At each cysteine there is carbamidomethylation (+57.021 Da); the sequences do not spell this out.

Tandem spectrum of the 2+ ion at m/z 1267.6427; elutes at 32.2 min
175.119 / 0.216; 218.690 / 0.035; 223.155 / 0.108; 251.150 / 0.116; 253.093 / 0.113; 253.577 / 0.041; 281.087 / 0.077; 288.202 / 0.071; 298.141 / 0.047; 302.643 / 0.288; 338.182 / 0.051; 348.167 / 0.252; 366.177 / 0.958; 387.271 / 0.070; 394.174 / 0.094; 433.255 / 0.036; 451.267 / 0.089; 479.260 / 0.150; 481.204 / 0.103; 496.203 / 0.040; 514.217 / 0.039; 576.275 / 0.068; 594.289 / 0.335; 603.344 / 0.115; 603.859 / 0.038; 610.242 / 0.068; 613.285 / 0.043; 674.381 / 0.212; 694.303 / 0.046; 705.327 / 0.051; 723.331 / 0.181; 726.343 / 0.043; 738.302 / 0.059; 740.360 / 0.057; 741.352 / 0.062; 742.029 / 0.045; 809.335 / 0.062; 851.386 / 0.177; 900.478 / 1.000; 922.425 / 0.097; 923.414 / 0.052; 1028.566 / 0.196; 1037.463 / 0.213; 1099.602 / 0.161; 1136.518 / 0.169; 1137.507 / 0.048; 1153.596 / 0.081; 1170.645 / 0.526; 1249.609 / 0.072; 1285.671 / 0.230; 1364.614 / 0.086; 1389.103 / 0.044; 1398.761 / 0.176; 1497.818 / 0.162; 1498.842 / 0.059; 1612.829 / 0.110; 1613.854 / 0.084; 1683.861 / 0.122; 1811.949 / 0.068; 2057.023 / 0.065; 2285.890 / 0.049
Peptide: IDHLDEQADVLDAAKPEASEVIR (99%)
Modified residues: none
Chemical formula: C108H176N30O40
Calculated mass: 2533.2660 Da
Precursor mass error: +1.9 ppm
Share of listed intensity explained: 82%
Cleavages seen: 19 of 22
Protein match: Spectrin beta chain (EmuJ_000849000, A0A068YF82)
Position in protein: 1004-1026
Observed mass: 2533.271 Da
Residues whose order the peaks leave open: I1-D2, P16-E17, S19-E20
Fragment assignments:
mz,ion
175.119,y(1)
288.202,y(2)
387.271,y(3)
603.344,y(5)
674.381,y(6)
900.478,y(8)
1028.566,y(9)
1099.602,y(10)
1170.645,y(11)
1285.671,y(12)
1398.761,y(13)
1497.818,y(14)
1612.829,y(15)
1683.861,y(16)
1811.949,y(17)
1153.596,y(21) 2+
366.177,b(3)
479.260,b(4)
594.289,b(5)
723.331,b(6)
851.386,b(7)
922.425,b(8)
1037.463,b(9)
1136.518,b(10)
1249.609,b(11)
1364.614,b(12)
348.167,b(3)-H2O
576.275,b(5)-H2O
705.327,b(6)-H2O
338.182,a(3)
451.267,a(4)
223.155,int HL-CO
251.150,int HL
253.093,int DH
298.141,int PEA
481.204,int DHLD
514.217,int PEASE
613.285,int PEASEV

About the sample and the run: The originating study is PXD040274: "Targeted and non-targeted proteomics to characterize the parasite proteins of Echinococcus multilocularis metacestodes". The sample under study is from Echinococcus multilocularis. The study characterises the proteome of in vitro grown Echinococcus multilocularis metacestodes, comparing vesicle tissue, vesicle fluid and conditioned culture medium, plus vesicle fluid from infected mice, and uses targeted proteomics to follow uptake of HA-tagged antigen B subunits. Sample details: material: metacestode vesicle tissue; method: nanoLC C18, Q Exactive, data-dependent label-free. The peptides result from digestion with trypsin. The data were collected using HCD fragmentation.